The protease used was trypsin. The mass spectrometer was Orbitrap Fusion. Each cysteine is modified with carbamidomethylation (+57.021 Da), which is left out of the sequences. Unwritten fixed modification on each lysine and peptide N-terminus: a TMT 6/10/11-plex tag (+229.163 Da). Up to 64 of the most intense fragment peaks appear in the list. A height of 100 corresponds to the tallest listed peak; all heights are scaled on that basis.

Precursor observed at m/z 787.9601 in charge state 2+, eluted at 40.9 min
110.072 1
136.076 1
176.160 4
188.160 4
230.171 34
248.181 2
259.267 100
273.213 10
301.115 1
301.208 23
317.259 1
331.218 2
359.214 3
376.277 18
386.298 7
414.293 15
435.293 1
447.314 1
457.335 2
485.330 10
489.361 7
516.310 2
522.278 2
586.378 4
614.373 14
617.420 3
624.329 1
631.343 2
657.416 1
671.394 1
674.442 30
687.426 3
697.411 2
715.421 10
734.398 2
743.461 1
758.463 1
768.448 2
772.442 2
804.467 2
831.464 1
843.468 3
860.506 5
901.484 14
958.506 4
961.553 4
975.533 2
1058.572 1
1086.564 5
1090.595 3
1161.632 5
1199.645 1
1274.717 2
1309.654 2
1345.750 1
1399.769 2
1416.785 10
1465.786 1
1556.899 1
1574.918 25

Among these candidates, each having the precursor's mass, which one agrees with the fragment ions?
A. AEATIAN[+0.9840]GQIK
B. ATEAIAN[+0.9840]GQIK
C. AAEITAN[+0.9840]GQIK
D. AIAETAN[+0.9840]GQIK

Answer: D, AIAETAN[+0.9840]GQIK. Ion types: b and y; matched: 12 for A, 12 for B, 14 for C and 18 for D.

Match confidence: 0.99
Ion assignments:
mz,ion
230.171,intact tag
273.213,a1
301.115,int(N[+0.9840]GQ)
301.208,b1
376.277,y1
386.298,a2
414.293,b2
457.335,a3
485.330,b3
489.361,y2
586.378,a4
614.373,b4
617.420,y3
657.416,y4-NH3
674.442,y4
687.426,a5
697.411,b5-H2O
715.421,b5
768.448,b6-H2O
772.442,y5-NH3
860.506,y6
901.484,b7
958.506,b8
961.553,y7
1058.572,a9
1086.564,b9
1090.595,y8
1161.632,y9
1199.645,b10
1274.717,y10
1574.918,precursor